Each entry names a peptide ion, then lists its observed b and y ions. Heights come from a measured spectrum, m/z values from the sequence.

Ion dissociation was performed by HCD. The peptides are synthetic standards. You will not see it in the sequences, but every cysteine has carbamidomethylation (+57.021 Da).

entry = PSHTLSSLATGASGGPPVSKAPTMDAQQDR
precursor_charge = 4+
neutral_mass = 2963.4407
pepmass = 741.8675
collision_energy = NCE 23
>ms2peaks
  (175.119) 0.04 (y1)
  (185.092) 0.01 (b2)
  (212.103) 0.02 (b4++)
  (290.146) 0.01 (y2)
  (312.161) 0.01 (b6++)
  (322.151) 0.01 (b3)
  (355.677) 0.02 (b7++)
  (412.219) 0.11 (b8++)
  (418.204) 0.03 (y3)
  (423.199) 0.03 (b4)
  (432.187) 0.02 (y7++)
  (447.738) 0.21 (b9++)
  (498.261) 0.23 (b10++)
  (515.256) 0.02 (y14+++)
  (526.772) 0.39 (b11++)
  (531.238) 0.19 (y9++)
  (536.283) 0.07 (b5)
  (546.263) 0.05 (y4)
  (547.607) 0.81 (y15+++)
  (562.291) 0.40 (b12++)
  (566.614) 0.08 (y16+++)
  (566.756) 0.03 (y10++)
  (585.621) 0.01 (y17+++)
  (605.807) 0.31 (b13++)
  (611.655) 0.01 (b20+++)
  (614.632) 0.08 (y18+++)
  (617.300) 0.11 (y5)
  (623.315) 0.07 (b6)
  (630.804) 0.03 (y11++)
  (634.318) 0.13 (b14++)
  (635.334) 0.05 (b21+++)
  (638.311) 0.04 (y19+++)
  (657.318) 0.08 (y20+++)
  (662.828) 0.23 (b15++)
  (674.320) 0.07 (y12++)
  (691.001) 0.18 (y21+++)
  (701.367) 0.02 (b23+++)
  (710.347) 0.07 (b7)
  (711.355) 0.05 (b16++)
  (714.680) 0.03 (y22+++)
  (723.854) 0.02 (y13++)
  (732.327) 0.10 (y6)
  (772.380) 0.26 (y14++)
  (781.385) 0.04 (y24+++)
  (809.415) 0.03 (b18++)
  (810.396) 0.01 (y25+++)
  (820.907) 0.97 (y15++)
  (823.431) 0.13 (b8)
  (849.417) 0.45 (y16++)
  (852.931) 0.03 (b19++)
  (863.368) 0.05 (y7)
  (877.928) 1.00 (y17++)
  (894.468) 0.25 (b9)
  (921.444) 0.88 (y18++)
  (952.497) 0.09 (b21++)
  (956.963) 0.21 (y19++)
  (964.415) 0.04 (y8)
  (985.473) 0.29 (y20++)
  (995.516) 0.09 (b10)
  (1035.997) 0.17 (y21++)
  (1052.537) 0.06 (b11)
  (1061.468) 0.16 (y9)
  (1071.516) 0.05 (y22++)
  (1123.574) 0.07 (b12)
  (1132.505) 0.05 (y10)
  (1210.606) 0.02 (b13)
  (1267.628) 0.02 (b14)
  (1324.649) 0.09 (b15)

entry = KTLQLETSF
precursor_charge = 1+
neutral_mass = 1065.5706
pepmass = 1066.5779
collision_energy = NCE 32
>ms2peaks
  (230.150) 0.08 (b2)
  (253.118) 0.11 (y2)
  (343.234) 0.21 (b3)
  (354.166) 0.21 (y3)
  (471.293) 0.40 (b4)
  (584.377) 0.77 (b5)
  (596.293) 0.09 (y5)
  (713.419) 1.00 (b6)
  (814.467) 0.63 (b7)
  (901.499) 0.39 (b8)

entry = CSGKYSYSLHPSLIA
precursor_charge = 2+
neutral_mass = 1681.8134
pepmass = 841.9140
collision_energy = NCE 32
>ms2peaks
  (203.139) 0.06 (y2)
  (248.070) 0.32 (b2)
  (305.091) 0.28 (b3)
  (433.186) 0.31 (b4)
  (500.308) 0.70 (y5)
  (592.264) 0.53 (b10++)
  (596.250) 0.29 (b5)
  (637.367) 0.22 (y6)
  (640.790) 0.05 (b11++)
  (683.282) 0.15 (b6)
  (684.306) 0.52 (b12++)
  (740.848) 0.46 (b13++)
  (797.390) 0.28 (b14++)
  (837.483) 0.13 (y8)
  (846.345) 0.05 (b7)
  (933.377) 0.14 (b8)
  (1000.546) 0.05 (y9)
  (1046.461) 0.45 (b9)
  (1087.578) 0.35 (y10)
  (1183.520) 1.00 (b10)
  (1250.642) 0.36 (y11)
  (1435.758) 0.04 (y13)